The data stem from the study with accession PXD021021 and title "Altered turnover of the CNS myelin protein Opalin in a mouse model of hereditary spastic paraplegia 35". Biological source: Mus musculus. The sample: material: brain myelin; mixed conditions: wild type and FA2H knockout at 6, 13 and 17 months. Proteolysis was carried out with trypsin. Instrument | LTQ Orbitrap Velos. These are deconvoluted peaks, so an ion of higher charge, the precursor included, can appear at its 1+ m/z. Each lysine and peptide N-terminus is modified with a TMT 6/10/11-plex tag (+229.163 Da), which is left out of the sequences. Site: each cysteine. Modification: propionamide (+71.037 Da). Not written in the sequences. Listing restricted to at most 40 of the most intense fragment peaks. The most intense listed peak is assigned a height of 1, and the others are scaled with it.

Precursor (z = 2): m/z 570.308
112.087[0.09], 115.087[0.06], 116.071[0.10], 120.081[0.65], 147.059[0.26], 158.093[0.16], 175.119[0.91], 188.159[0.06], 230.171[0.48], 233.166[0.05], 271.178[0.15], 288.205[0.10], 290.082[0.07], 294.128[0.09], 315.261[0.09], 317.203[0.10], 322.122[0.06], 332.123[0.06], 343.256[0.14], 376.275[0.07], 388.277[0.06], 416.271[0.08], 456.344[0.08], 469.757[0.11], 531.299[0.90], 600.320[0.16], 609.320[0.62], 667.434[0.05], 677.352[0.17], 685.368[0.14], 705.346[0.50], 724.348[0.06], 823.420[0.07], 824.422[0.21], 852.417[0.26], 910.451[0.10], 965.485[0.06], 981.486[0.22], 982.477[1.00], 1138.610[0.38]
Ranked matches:
- SVDCFLR (99%)
Mods: only the fixed ones | Bond coverage: 6 of 6 | Order taken from the database: none
Peaks accounted for:
  112.087 R-NH3 immonium
  120.081 F immonium
  158.093 y1-NH3
  175.119 y1
  230.171 cleaved tag
  271.178 y2-NH3
  288.205 y2
  290.082 int. DC
  294.128 int. CF-CO
  317.203 b1
  322.122 int. CF
  388.277 a2
  416.271 b2
  531.299 b3
  609.320 y4
  677.352 a4
  705.346 b4
  724.348 y5
  823.420 y6
  824.422 a5
  852.417 b5